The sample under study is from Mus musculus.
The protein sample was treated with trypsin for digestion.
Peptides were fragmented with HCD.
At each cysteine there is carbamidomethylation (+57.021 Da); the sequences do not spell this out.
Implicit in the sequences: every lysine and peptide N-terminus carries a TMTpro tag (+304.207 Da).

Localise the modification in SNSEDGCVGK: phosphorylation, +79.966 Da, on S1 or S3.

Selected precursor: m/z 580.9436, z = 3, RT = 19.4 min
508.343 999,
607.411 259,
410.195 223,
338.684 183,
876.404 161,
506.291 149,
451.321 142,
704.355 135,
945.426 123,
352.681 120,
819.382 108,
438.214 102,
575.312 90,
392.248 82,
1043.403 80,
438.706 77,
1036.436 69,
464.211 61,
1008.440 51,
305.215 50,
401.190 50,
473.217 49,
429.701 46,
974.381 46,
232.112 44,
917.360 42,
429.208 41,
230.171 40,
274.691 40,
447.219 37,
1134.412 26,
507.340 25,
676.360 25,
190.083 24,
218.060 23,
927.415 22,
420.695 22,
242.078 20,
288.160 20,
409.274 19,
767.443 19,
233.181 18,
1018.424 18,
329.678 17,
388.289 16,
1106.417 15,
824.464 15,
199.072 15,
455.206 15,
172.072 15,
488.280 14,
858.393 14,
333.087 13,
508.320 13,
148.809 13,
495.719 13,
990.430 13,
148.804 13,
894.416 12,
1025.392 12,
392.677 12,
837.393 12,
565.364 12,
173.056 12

The fragment evidence, b(1) at 392.248 and b(2) at 506.291, agrees with S3 but not with S1. S3 is the modified position, so the peptide reads SNS[Phospho]EDGCVGK.

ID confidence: secure
What each peak is: 451.321 y(1); 508.343 y(2); 607.411 y(3); 767.443 y(4); 824.464 y(5); 392.248 b(1); 506.291 b(2); 917.360 b(5); 974.381 b(6); 1134.412 b(7); 488.280 b(2)-H2O; 575.312 b(3)-H3PO4; 704.355 b(4)-H3PO4; 819.382 b(5)-H3PO4; 876.404 b(6)-H3PO4; 1036.436 b(7)-H3PO4; 1106.417 a(7); 173.056 internal DG; 218.060 internal GC; 333.087 internal DGC; 305.215 cleaved tag